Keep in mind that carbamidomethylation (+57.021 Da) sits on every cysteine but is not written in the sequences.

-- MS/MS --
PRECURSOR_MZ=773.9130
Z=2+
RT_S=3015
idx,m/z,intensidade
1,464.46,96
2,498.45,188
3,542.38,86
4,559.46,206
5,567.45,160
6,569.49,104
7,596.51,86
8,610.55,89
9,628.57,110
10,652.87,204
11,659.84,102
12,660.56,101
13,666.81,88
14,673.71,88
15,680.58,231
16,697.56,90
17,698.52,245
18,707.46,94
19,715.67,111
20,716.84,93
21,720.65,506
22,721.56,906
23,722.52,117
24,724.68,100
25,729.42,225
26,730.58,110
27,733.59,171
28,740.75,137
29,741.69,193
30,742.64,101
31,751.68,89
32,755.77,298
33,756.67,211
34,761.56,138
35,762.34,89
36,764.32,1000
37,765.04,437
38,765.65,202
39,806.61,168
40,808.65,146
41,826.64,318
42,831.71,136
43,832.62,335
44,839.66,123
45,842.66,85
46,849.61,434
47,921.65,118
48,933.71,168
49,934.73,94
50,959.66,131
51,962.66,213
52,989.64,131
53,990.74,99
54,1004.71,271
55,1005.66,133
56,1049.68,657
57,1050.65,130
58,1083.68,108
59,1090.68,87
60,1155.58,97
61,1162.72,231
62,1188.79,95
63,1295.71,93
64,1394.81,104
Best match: LGDVISIQPCPDVK[Label:13C(6)], 0.99
Modifications: a heavy SILAC label on K14 | Chemical formula: C61[13C]6H113N17O22S | Explained intensity: 39% | Bonds covered: 8 of 13 | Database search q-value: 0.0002 | Order not shown by the fragments: L1-V4, P9-C10, P11-D12
What each peak is: 721.56 = y6 | 1049.68 = y9 | 765.04 = precursor-H2O++ | 849.61 = y7 | 826.64 = b8 | 698.52 = b7 | 680.58 = b7-H2O | 1162.72 = y10 | 962.66 = y8 | 498.45 = b5 | 567.45 = b6-H2O | 808.65 = b8-H2O | 1050.65 = y9 isotope | 722.52 = y6 isotope | 1083.68 = b10 | 1394.81 = b13 | 464.46 = y4 | 1295.71 = b12

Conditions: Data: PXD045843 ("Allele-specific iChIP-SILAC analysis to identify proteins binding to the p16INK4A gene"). The sample material stems from Homo sapiens. Conditions of this sample: strain: HCT116; material: cells; treatment: anti-FLAG immunoprecipitation (iChIP of p16INK4A locus). The protease used was trypsin. Instrument: LTQ Orbitrap Velos; fragmentation: CID. Expect fragment mass errors of up to 0.5 m/z.